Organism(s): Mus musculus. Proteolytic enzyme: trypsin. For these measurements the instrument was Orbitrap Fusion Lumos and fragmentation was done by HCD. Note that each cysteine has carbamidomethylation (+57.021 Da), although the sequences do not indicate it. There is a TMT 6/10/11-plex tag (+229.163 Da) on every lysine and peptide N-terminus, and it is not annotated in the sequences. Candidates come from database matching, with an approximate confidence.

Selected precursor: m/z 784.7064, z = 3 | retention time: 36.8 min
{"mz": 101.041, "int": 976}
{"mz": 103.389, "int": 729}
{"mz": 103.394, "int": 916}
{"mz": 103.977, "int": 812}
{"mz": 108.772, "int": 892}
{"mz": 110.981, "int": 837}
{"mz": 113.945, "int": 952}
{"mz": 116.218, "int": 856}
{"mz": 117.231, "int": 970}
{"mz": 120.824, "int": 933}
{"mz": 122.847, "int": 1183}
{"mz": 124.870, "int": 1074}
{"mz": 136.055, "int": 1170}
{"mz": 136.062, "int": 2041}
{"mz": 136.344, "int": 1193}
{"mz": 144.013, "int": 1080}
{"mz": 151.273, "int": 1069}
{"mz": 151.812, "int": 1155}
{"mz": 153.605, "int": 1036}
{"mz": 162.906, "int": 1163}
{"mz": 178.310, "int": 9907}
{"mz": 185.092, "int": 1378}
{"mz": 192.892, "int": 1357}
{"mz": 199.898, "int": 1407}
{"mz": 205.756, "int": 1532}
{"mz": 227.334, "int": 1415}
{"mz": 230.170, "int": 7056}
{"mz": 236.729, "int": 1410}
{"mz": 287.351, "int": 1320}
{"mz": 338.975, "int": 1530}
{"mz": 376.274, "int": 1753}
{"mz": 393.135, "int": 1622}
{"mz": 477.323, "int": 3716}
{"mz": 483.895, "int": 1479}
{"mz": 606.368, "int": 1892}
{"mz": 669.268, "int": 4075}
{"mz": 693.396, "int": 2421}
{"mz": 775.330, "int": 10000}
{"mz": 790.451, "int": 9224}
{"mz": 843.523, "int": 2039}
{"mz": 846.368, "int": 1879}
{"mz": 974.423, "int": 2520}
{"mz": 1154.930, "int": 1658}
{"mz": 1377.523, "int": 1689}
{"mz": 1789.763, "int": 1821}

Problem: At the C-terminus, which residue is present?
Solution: That is lysine (K).

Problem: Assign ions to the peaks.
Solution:
* 230.170 = tag ion
* 376.274 = y(1)
* 477.323 = y(2)
* 606.368 = y(3)
* 693.396 = y(4)
* 775.330 = b(5)
* 790.451 = y(5)
* 846.368 = b(6)
* 974.423 = b(7)

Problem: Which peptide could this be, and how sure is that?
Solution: DEEGDAQTEETQPSETK, 99%

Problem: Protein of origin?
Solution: Eukaryotic translation initiation factor 2 subunit 2 (Eif2s2, Q99L45), residues 26 to 42.